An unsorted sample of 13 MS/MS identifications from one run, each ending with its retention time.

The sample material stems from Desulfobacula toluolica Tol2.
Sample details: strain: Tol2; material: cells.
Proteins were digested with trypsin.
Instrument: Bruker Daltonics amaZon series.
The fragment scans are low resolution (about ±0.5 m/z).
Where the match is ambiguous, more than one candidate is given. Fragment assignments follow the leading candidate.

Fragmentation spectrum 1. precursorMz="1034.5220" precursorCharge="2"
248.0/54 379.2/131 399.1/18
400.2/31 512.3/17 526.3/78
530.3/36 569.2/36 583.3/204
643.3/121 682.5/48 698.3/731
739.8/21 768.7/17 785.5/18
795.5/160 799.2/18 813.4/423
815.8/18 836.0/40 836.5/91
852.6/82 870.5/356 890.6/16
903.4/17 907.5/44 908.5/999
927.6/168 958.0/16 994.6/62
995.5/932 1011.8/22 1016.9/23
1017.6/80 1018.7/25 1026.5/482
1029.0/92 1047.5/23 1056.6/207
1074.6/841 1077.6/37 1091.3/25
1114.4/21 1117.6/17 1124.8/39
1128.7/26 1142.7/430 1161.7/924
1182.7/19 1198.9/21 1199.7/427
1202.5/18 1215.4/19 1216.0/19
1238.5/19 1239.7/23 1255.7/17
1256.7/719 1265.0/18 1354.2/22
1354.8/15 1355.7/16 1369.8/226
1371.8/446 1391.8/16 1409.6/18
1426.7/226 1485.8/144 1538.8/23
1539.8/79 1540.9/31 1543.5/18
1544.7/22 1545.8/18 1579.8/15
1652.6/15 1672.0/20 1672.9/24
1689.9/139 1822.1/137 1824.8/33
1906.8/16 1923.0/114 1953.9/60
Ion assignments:
y3 +MTK	379.2
y4 +F	526.3
y5 +G	583.3
y8 +PLN	907.5
y9 +S	994.6
y15	1538.8
b5	530.3
b6 +L	643.3
b8 +GI	813.4
b9 +G	870.5
b10 +G	927.6
b11 +F	1074.6
b12 +S	1161.7
b14 +PL	1371.8
b15 +N	1485.8
b17 +GF	1689.9
b5-18	512.3
b7-18	682.5
b8-18	795.5
b9-18	852.6
b11-18	1056.6
b17-17	1672.9
Shortlist:
  GDLIMLGIGGFSPLNGFMTK - 0.99
Eluted at 194.4 min

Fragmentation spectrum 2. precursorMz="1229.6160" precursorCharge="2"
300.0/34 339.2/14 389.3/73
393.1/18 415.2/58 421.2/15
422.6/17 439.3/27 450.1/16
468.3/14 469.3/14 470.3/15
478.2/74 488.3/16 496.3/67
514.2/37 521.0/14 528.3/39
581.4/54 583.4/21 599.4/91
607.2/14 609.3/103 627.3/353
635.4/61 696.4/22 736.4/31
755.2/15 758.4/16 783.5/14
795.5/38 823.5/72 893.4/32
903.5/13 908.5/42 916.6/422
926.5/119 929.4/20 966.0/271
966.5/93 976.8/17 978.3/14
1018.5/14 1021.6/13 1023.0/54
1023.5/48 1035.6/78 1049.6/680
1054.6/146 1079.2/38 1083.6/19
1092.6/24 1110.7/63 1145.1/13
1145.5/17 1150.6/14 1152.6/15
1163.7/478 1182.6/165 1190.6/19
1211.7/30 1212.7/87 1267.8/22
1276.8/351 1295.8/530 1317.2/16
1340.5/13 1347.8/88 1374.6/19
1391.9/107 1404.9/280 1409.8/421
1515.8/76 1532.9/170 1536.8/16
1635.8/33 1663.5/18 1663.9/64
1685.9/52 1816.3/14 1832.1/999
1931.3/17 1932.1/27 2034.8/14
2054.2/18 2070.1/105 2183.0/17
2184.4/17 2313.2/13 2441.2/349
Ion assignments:
y3 +LEK	389.3
y4 +V	488.3
y5 +F	635.4
y6 +T	736.4
y7 +S	823.5
y9 +PE	1049.6
y10 +N	1163.7
y11 +L	1276.8
y12 +A	1347.8
y13 +G	1404.9
y14 +Q	1532.9
y15 +M	1663.9
y17 +PA	1832.1
y17^2	916.6
y18^2 +V	966.0
b4	415.2
b5 +I	528.3
b6 +V	627.3
b8 +PA	795.5
b9 +M	926.5
b10 +Q	1054.6
b12 +GA	1182.6
b13 +L	1295.8
b14 +N	1409.8
b16 +PE	1635.8
b20	2070.1
y14-17	1515.8
b6-18	609.3
b9-18	908.5
b14-18	1391.9
a6	599.4
a7	696.4
a13	1267.8
Shortlist:
  LGEDIVPAMQGALNPESTFVLEK - 0.99
Eluted at 165.3 min

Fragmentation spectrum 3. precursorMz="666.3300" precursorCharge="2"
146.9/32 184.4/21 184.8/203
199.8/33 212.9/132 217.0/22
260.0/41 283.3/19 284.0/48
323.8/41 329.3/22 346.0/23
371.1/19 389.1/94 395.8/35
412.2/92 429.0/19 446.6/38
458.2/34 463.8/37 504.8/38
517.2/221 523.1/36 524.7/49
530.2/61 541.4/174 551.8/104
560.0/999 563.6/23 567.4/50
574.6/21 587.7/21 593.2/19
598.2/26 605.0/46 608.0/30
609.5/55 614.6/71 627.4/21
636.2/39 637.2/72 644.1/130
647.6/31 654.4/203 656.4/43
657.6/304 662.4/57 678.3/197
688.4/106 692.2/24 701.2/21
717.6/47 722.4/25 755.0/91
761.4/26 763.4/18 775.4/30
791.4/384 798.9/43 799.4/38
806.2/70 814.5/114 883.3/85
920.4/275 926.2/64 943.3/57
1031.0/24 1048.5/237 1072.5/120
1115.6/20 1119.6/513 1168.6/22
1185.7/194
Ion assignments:
y3 +ELK	389.1
y5 +C(+57.02)E	678.3
y6 +L	791.4
y7 +E	920.4
y8 +Q	1048.5
y9 +A	1119.6
y9^2	560.0
b2 +IV	212.9
b3 +A	284.0
b4 +Q	412.2
b5 +E	541.4
b6 +L	654.4
b7 +C(+57.02)	814.5
b8 +E	943.3
b9 +E	1072.5
b10 +L	1185.7
b5-18	523.1
b10-17	1168.6
precursor-18^2	657.6
Shortlist:
  IVAQELC(+57.02)EELK - 0.99
Eluted at 81.2 min

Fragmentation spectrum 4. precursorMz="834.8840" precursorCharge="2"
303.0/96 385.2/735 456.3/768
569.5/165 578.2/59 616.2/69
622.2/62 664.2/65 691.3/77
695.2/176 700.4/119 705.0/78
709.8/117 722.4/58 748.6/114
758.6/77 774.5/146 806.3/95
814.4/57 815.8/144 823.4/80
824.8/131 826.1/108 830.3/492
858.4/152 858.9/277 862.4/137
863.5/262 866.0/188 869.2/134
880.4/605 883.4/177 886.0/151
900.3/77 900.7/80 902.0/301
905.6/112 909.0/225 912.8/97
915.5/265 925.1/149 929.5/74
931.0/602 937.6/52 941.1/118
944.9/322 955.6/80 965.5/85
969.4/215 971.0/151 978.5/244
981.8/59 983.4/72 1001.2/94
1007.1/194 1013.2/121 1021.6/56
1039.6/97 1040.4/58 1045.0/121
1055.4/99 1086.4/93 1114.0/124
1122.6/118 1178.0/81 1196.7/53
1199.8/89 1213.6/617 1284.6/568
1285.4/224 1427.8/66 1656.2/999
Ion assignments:
y3 +PLR	385.2
y4 +A	456.3
y5 +I	569.5
y6 +M	700.4
y7 +Y	863.5
y8 +D	978.5
b5	578.2
b6 +I	691.3
b7 +D	806.3
b8 +Y	969.4
b10 +MI	1213.6
b11 +A	1284.6
precursor-18^2	826.1
b11 isotope	1285.4
Shortlist:
  AEDFDIDYMIAPLR - 0.99
Eluted at 154.3 min

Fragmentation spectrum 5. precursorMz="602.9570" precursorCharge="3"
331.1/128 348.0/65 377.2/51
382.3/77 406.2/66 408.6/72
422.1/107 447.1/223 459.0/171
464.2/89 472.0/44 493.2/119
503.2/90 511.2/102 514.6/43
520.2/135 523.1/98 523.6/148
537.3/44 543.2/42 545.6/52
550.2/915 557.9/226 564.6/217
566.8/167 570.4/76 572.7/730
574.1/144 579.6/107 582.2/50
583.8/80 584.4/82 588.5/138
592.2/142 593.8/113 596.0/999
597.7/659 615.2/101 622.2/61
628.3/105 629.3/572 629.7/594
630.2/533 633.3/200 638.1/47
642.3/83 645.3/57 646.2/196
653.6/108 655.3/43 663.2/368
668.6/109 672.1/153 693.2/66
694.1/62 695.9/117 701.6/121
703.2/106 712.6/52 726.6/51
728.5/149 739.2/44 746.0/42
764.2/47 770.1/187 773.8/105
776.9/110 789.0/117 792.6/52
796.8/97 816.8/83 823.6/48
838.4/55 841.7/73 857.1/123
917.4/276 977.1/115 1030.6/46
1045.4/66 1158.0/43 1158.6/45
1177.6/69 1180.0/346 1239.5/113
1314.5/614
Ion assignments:
y3 +C(+57.02)SR	422.1
y4 +A	493.2
y5 +G	550.2
y6 +I	663.2
y8^2 +MV	447.1
y11 +VNA	1177.6
y12^2 +K	653.6
y14^2 +DG	739.2
y15^2 +D	796.8
b10	1045.4
b10^2	523.6
b11^2 +V	572.7
b12^2 +I	629.7
b13 +G	1314.5
b14^2 +A	693.2
b15^2 +C(+57.02)	773.8
b16^2 +S	816.8
y6-18	645.3
y6-17	646.2
b12-18	1239.5
Shortlist:
  DVDDGKVNAMVIGAC(+57.02)SR - 0.99
Eluted at 76.2 min

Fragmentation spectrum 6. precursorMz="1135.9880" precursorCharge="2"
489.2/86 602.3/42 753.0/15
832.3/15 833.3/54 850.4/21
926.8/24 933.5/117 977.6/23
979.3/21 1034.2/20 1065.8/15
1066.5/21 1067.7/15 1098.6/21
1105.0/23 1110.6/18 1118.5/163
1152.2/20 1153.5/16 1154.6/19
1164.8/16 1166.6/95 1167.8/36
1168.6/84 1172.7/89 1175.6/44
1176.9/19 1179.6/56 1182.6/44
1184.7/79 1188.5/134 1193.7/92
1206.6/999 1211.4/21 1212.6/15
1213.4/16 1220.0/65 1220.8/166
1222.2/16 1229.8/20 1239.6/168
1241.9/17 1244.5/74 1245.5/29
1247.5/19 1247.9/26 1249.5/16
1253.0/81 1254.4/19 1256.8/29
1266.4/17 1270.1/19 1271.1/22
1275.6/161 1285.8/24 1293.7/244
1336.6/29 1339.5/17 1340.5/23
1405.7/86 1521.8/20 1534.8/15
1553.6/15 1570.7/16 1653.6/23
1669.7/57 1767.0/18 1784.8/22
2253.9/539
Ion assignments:
y4	489.2
y5 +L	602.3
y8 +TET	933.5
y10 +SW	1206.6
y11 +S	1293.7
b14	1669.7
y10-18	1188.5
y11-18	1275.6
y12-17	1405.7
y18-18^2	1098.6
Shortlist:
  GFWTEEVESSWTETLENAR - 0.99
Eluted at 160.2 min

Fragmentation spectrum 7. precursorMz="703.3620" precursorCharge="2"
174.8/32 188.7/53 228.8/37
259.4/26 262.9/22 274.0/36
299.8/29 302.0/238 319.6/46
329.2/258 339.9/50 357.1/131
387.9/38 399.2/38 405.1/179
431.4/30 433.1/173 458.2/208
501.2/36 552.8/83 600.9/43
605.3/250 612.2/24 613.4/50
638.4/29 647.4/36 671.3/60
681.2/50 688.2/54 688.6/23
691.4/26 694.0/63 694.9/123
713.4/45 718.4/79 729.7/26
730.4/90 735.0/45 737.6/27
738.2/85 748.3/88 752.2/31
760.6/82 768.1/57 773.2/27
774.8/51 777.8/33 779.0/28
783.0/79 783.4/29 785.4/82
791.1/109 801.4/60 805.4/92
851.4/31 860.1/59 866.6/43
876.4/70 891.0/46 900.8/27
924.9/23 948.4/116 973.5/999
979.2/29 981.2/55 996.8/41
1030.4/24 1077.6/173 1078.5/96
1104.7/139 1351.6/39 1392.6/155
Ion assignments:
y3 +PGR	329.2
y4 +E	458.2
y5 +F	605.3
y6 +L	718.4
y7 +S	805.4
y8 +A	876.4
y9 +P	973.5
y10 +M	1104.7
y10^2	552.8
b3 +MGI	302.0
b4 +M	433.1
b7 +PAS	688.2
b8 +L	801.4
b9 +F	948.4
b10 +E	1077.6
b8-18	783.4
a4	405.1
b10 isotope	1078.5
Shortlist:
  MGIMPASLFEPGR - 0.99
Eluted at 130.7 min

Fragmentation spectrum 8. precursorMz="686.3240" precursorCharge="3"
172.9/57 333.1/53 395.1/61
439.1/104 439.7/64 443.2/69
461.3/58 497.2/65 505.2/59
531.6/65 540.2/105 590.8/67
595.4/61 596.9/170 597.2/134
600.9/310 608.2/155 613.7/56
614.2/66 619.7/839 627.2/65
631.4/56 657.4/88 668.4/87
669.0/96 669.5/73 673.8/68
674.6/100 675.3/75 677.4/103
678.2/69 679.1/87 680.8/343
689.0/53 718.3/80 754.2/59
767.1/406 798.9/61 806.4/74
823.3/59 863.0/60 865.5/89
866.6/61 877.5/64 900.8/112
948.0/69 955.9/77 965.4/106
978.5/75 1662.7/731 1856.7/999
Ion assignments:
y2 +WK	333.1
y3 +K	461.3
y5 +SE	677.4
y6 +E	806.4
y7 +A	877.5
y7^2	439.1
y9^2 +SD	540.2
y10^2 +L	596.9
y13^2 +VIE	767.1
y14 +E	1662.7
y15^2 +H	900.8
y15^3	600.9
y16 +G	1856.7
y16^3	619.7
y17^3 +L	657.4
b4	395.1
b8	865.5
b9 +L	978.5
b11^2 +SD	590.8
b15^2	798.9
b16^2 +K	863.0
b17^2 +W	955.9
y3-18	443.2
y12^2 or b7-18	718.3
b8 isotope	866.6
Shortlist:
  SLGHEVIELSDAESEKWK - 0.99
Eluted at 90.1 min

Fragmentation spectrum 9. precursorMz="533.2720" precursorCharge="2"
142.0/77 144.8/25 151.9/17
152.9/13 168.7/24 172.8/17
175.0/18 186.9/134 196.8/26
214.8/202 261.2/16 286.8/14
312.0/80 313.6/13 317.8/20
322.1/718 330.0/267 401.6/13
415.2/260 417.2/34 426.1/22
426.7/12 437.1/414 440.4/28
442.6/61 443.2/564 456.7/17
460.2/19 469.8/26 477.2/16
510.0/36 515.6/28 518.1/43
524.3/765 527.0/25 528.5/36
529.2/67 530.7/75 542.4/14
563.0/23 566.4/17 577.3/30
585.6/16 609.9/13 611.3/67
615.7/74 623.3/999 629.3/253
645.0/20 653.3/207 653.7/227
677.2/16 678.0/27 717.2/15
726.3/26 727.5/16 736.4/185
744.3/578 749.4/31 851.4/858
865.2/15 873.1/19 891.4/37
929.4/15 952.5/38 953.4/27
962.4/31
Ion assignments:
y2 +FR	322.1
y3 +D	437.1
y4 +W	623.3
y5 +L	736.4
y6 +D	851.4
y7 +T	952.5
b3 +LTD	330.0
b4 +L	443.2
b5 +W	629.3
b6 +D	744.3
b7 +F	891.4
b5-18	611.3
b6-18	726.3
a4	415.2
precursor-18^2	524.3
b6-18 isotope	727.5
y7 isotope	953.4
Shortlist:
  LTDLWDFR - 0.99
Eluted at 117.2 min

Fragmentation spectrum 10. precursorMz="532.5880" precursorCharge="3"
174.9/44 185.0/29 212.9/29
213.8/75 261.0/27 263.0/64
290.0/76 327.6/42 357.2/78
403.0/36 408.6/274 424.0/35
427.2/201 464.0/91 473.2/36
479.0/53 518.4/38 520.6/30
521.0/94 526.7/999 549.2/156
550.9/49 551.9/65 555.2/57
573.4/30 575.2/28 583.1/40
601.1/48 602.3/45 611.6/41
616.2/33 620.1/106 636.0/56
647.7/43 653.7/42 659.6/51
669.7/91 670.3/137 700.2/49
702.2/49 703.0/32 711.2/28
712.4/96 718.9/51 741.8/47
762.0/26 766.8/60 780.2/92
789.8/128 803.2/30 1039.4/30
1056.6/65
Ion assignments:
y2 +DR	290.0
y3 +H	427.2
y6^2 +YLI	408.6
y7^2 +E	473.2
y9^2 +YM	620.1
y10^2 +V	670.3
b3 +C(+57.02)PV	357.2
b6 +YME	780.2
b10^2	653.7
b11^2 +D	711.2
precursor-18^3	526.7
Shortlist:
  C(+57.02)PVYMEYLIHDR - 0.99
Eluted at 97.8 min

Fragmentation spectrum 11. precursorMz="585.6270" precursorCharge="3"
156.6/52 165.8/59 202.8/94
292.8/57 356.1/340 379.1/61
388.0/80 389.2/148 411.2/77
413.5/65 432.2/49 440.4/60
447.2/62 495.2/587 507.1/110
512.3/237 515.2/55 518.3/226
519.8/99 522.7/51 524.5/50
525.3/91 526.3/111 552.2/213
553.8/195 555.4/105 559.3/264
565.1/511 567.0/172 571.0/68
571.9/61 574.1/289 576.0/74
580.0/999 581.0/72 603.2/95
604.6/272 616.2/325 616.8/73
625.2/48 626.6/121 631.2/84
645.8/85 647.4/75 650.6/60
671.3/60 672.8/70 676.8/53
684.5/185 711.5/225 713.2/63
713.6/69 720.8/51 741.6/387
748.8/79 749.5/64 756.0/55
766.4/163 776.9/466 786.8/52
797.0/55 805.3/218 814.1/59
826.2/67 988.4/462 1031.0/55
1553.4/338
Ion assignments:
y5	525.3
y7 +SV	711.5
y7^2	356.1
y9^2 +YD	495.2
y12^2 +LLE	672.8
y13^2 +H	741.6
y14^2 +A	776.9
y14^3	518.3
y15^3 +T	552.2
b4	411.2
b5 +L	524.5
b7 +LE	766.4
b9^2 +YD	522.7
b12^2 +SVH	684.5
b13^2 +G	713.2
b15^2 +AL	805.3
y11^2 or b11^2	616.2
precursor-18^3	580.0
Shortlist:
  TTAHLLEYDSVHGALK - 0.99
Eluted at 62.3 min

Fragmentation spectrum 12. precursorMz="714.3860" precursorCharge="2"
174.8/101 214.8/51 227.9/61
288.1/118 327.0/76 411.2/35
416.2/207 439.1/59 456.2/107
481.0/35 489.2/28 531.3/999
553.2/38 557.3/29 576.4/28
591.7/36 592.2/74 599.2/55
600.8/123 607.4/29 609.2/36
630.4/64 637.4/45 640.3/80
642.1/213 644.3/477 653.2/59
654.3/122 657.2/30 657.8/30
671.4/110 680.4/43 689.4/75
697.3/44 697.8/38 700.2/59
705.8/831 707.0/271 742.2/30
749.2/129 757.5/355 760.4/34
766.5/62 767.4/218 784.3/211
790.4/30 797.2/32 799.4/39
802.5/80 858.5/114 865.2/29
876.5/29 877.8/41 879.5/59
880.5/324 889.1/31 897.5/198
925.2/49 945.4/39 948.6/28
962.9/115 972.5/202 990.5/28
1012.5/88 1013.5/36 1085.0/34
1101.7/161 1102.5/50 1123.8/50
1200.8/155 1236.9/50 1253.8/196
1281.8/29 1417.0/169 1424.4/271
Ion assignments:
y2 +LR	288.1
y3 +Q	416.2
y4 +D	531.3
y5 +I	644.3
y6 +L	757.5
y7 +T	858.5
y8 +N	972.5
y9 +E	1101.7
y10 +V	1200.8
y10^2	600.8
y11^2 +N	657.8
b3 +LNV	327.0
b4 +E	456.2
b6 +NT	671.4
b7 +L	784.3
b8 +I	897.5
b9 +D	1012.5
b11 +QL	1253.8
b4-17	439.1
b5-17	553.2
b6-18	653.2
b6-17	654.3
b7-18	766.5
b7-17	767.4
b8-18	879.5
b8-17	880.5
precursor-18^2	705.8
b9 isotope	1013.5
Shortlist:
  LNVENTLIDQLR - 0.99
Eluted at 117.9 min

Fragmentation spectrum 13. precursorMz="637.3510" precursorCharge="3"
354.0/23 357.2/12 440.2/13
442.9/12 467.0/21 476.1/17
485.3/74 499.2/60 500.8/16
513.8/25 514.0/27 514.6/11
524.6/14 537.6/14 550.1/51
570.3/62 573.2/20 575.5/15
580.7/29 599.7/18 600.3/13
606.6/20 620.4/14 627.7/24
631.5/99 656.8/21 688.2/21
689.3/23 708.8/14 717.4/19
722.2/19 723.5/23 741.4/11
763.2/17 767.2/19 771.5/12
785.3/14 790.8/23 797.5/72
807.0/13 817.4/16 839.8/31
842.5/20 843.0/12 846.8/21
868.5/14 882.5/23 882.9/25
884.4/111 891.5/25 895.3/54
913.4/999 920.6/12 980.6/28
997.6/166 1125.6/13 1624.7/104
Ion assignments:
y8	913.4
y9^2 +L	514.0
y10^2 +L	570.3
y15^3	580.7
b8	884.4
b9 +L	997.6
b9^2	499.2
b14^2	790.8
b15^2 +I	846.8
b16^2 +A	882.9
b9-17	980.6
Shortlist:
  LGLTKEELLPQGHYIAK - 0.99
Eluted at 79.9 min